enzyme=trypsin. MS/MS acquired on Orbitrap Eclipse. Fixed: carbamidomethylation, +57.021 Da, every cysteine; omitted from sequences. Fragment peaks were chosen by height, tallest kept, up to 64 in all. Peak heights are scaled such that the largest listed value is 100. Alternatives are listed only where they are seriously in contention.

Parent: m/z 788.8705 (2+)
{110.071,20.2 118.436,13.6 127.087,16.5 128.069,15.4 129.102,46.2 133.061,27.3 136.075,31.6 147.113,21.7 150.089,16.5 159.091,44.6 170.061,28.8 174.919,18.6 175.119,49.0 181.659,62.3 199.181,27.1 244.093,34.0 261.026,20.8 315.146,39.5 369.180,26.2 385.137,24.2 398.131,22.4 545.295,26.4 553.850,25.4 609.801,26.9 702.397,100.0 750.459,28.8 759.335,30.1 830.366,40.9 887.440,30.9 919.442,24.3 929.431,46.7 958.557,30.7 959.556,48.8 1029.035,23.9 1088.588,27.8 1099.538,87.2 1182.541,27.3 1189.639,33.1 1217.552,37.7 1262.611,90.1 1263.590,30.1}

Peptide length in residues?
13 residues long.

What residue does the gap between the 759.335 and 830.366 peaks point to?
Spacing 71.031 -> alanine (A), residue mass 71.037.

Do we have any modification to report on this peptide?
No, nothing to report.

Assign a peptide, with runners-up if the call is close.
1. WQYGIVATEHGCR (firm)

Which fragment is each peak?
1262.611 = y11, 1099.538 = y10, 175.119 = y1, 929.431 = y8, 159.091 = immonium W, 830.366 = y7, 315.146 = b2, 136.075 = immonium Y, 759.335 = y6, 110.071 = immonium H

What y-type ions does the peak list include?
y1, y6, y7, y8, y10 and y11.

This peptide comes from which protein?
Conserved protein (Rv2778c, I6Y1P2), residues 96 to 108.

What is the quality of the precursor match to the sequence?
Computed m/z 788.8699, giving +0.8 ppm error.